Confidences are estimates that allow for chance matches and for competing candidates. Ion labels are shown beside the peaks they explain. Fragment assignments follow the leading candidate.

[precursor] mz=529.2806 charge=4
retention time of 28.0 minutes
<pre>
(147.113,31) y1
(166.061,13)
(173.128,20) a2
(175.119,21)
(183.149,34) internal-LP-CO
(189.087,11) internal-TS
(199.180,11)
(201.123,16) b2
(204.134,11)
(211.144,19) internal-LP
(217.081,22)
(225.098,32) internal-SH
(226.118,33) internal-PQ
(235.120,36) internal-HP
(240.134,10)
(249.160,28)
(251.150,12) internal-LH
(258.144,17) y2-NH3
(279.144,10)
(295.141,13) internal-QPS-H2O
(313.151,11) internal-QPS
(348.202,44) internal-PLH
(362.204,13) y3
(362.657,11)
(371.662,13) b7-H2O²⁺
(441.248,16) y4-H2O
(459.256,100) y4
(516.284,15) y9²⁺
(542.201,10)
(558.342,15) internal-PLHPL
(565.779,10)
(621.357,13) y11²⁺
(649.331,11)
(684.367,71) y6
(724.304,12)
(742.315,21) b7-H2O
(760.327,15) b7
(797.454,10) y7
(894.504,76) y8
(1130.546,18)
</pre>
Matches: {"ISHSM[Oxidation]TSLPLHPLPQPSQK": "99%"}
PTMs: oxidation on M5 | Theoretical neutral mass: 2113.0990 Da | Mass error: -2.7 ppm | Matched intensity: 78% | Bonds covered: 10 of 18 | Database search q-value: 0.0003 | Source protein: Phosphatidylinositol 4-phosphate 5-kinase MSS4 (MSS4, P38994) | Species: Saccharomyces cerevisiae

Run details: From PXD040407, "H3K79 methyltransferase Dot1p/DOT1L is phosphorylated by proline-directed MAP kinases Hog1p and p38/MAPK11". The origin of the sample is Saccharomyces cerevisiae. Conditions of this sample: material: purified Dot1p protein (gel band). Proteolysis: trypsin. Spectrometer: Q Exactive HF.